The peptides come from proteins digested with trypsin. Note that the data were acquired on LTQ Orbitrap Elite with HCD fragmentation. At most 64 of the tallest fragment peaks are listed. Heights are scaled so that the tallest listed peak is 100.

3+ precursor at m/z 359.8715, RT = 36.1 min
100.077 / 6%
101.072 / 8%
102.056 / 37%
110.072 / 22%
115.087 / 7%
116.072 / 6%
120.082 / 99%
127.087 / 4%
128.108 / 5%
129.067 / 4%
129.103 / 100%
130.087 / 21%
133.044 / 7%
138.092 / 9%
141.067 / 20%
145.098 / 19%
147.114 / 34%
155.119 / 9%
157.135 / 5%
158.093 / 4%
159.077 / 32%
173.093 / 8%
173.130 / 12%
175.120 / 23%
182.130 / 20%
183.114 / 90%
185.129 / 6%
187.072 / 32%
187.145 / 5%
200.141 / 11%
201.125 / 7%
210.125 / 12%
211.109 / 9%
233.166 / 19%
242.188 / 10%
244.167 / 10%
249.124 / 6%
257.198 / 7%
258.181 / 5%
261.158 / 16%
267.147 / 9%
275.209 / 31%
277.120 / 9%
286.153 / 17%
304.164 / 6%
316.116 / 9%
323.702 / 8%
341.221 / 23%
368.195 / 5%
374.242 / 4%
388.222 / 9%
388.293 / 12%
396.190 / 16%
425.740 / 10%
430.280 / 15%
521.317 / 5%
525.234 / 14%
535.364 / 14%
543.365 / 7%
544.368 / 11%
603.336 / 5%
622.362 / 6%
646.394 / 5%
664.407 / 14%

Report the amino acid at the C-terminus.
K = lysine.

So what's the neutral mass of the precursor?
From (m/z − 1.00728) × 3 we get 1076.593 Da.

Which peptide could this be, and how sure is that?
1. QVGEEFIKK (very strong)

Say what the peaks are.
101.072  a1
102.056  imm. E
120.082  imm. F
129.103  y1-H2O
130.087  y1-NH3
147.114  y1
200.141  a2
210.125  b2-H2O
211.109  b2-NH3
257.198  y2-H2O
258.181  y2-NH3
267.147  b3-H2O
275.209  y2
316.116  int(GEE)
323.702  y5-H2O++
388.222  y6-H2O++
388.293  y3
396.190  b4-H2O
425.740  y7++
525.234  b5-H2O
535.364  y4
646.394  y5-H2O
664.407  y5

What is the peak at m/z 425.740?
Peak at m/z 425.740, assigned y7++: the last 7 residues (GEEFIKK), charge 2+.

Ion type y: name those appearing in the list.
y1, y2, y3, y4, y5 and y7.

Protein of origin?
Cytochrome c oxidase subunit (COX13, Q5ALV9), residues 34 to 42.

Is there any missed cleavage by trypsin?
Yes: after K8 (1 in all).